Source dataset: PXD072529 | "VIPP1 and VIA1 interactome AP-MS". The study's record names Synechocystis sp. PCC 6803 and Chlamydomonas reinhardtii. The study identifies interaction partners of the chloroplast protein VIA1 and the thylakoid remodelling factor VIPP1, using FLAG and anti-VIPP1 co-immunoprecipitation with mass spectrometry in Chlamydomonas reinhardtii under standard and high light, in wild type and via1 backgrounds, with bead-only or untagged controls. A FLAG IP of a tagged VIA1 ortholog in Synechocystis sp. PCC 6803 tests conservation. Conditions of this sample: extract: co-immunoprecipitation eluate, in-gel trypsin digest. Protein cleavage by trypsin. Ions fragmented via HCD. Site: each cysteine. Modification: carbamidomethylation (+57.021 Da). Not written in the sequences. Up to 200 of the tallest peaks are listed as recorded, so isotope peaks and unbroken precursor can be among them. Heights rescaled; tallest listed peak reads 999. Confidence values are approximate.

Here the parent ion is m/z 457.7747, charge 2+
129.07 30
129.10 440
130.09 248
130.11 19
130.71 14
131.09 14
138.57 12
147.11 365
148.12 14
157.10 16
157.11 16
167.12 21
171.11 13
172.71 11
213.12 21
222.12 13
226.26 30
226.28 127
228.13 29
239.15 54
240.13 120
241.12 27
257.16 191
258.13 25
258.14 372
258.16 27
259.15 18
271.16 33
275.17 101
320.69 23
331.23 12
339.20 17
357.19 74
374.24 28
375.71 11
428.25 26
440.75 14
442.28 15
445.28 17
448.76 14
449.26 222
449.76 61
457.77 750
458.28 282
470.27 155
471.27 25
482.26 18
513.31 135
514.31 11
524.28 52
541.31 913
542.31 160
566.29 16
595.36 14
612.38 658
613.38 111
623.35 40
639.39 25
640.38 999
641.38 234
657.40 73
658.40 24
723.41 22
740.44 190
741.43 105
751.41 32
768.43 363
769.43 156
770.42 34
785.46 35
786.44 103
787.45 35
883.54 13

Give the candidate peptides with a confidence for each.
RAELAVQK (near certain, 99%)

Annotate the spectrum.
y1-H2O 129.10, y1-NH3 130.09, y1-H2O isotope 130.11, y1-NH3 isotope 131.09, y1 147.11, y1 isotope 148.12, internal AV 171.11, internal VQ 228.13, y2-H2O 257.16, y2-NH3 258.14, y2-H2O isotope 258.16, y2-NH3 isotope 259.15, b5++ 271.16, y2 275.17, b6++ 320.69, b3 357.19, y3 374.24, b7-H2O++ 375.71, y4-NH3 428.25, a4 442.28, y4 445.28, parent-H2O++ 448.76, parent-NH3++ 449.26, parent-NH3++ isotope 449.76, parent++ 457.77, parent++ isotope 458.28, b4 470.27, b4 isotope 471.27, a5 513.31, a5 isotope 514.31, b5-NH3 524.28, b5 541.31, b5 isotope 542.31, a6 612.38, a6 isotope 613.38, b6-NH3 623.35, b6 640.38, b6 isotope 641.38, a7 740.44, b7-NH3 751.41, b7 768.43

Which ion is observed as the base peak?
m/z 640.38 is labelled b6, which refers to the first 6 residues (RAELAV), charge 1+.